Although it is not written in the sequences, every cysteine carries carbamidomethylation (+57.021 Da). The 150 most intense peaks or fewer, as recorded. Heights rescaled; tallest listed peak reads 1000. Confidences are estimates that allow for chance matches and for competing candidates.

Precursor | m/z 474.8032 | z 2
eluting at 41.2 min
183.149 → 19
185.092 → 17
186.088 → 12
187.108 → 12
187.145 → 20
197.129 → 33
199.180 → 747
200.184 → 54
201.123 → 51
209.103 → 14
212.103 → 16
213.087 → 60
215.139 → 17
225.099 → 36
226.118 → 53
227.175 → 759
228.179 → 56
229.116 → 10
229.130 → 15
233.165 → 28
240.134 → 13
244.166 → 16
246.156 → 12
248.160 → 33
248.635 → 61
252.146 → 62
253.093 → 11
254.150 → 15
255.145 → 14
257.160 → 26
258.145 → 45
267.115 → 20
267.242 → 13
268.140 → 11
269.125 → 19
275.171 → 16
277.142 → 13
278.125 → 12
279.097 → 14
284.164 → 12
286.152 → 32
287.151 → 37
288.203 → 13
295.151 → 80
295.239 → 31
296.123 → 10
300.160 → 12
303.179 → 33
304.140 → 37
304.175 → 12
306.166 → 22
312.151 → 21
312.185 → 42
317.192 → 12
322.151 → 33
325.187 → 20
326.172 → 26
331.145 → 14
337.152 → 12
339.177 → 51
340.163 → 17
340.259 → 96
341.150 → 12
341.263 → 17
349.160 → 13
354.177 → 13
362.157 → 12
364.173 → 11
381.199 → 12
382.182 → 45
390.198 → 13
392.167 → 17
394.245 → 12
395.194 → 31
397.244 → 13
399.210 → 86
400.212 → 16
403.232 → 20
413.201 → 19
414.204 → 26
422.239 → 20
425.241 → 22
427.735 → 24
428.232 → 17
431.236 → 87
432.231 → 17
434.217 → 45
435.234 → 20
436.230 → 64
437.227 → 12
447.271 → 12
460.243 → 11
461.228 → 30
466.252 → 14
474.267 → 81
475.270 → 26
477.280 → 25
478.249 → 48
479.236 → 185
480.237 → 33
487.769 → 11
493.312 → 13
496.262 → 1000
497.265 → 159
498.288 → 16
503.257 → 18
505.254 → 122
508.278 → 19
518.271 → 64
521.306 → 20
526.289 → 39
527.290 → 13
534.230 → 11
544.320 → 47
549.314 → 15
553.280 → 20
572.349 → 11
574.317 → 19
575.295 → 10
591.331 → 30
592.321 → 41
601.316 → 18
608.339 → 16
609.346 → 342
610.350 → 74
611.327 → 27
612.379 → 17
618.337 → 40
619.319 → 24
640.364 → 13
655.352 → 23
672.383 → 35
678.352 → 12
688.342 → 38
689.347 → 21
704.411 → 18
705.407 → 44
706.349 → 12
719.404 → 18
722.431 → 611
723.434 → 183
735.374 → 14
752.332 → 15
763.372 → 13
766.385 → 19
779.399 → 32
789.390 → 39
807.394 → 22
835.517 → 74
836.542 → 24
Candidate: LLLLPSHR (prob. 99%)
Intensity explained: 64% | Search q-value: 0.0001 | Source protein: Paraflagellar rod component (LMXM_36_5870, E9AU22) | Precursor neutral mass: 947.592 Da | Order not fixed by the main ion series: S6-R8
Assigned peaks:
- 399.210: y3+
- 496.262: y4+
- 248.635: y4++
- 609.346: y5+
- 722.431: y6+
- 835.517: y7+
- 227.175: b2+
- 340.259: b3+
- 295.151: y2-NH3+
- 381.199: y3-H2O+
- 382.182: y3-NH3+
- 478.249: y4-H2O+
- 479.236: y4-NH3+
- 591.331: y5-H2O+
- 592.321: y5-NH3+
- 705.407: y6-NH3+
- 199.180: a2+
- 185.092: internal PS
- 225.099: internal SH
- 304.140: internal PSH-H2O
- 322.151: internal PSH
- 435.234: internal LPSH
- 200.184: a2+ 13C
- 228.179: b2+ 13C
- 341.263: b3+ 13C
- 400.212: y3+ 13C
- 480.237: y4-NH3+ 13C
- 497.265: y4+ 13C
- 610.350: y5+ 13C
- 723.434: y6+ 13C

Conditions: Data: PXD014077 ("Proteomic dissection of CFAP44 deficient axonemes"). Origin (species): Leishmania mexicana MHOM/GT/2001/U1103. Conditions of this sample: strain: MHOM/GT/2001/U1103 Cas9 T7; material: flagellar skeletons (axonemes) of promastigotes; genotype: parental (Cas9 T7); extract: detergent- and salt-insoluble flagellar skeleton fraction. The sample was digested using trypsin. Which instrument and fragmentation? Q Exactive and HCD.